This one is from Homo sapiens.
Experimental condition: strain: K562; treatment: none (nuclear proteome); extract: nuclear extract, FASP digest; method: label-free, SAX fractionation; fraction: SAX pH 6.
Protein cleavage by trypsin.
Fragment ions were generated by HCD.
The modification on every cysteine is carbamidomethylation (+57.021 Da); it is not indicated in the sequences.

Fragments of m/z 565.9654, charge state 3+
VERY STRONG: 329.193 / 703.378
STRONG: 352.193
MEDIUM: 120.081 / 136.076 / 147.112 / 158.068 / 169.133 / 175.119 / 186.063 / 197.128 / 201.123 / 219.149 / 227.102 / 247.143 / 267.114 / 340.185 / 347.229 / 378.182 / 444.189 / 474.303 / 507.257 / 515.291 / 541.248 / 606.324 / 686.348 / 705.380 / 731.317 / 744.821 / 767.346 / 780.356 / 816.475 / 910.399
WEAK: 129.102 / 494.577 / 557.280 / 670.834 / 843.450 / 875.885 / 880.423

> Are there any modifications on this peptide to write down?
No, none to report.

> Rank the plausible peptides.
VFMYPELLPVCSLK
How sure: near certain, 99%

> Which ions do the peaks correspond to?
F immonium = 120.081, y1-H2O = 129.102, Y immonium = 136.076, y1 = 147.112, internal PV-CO = 169.133, internal PV = 197.128, internal SL = 201.123, a2 = 219.149, internal PE = 227.102, b2 = 247.143, internal PEL = 340.185, y3 = 347.229, y6^2 = 352.193, b3 = 378.182, internal PVCS = 444.189, y4 = 507.257, b4 = 541.248, y5 = 606.324, y6-NH3 = 686.348, y6 = 703.378, b6 = 767.346, b7 = 880.423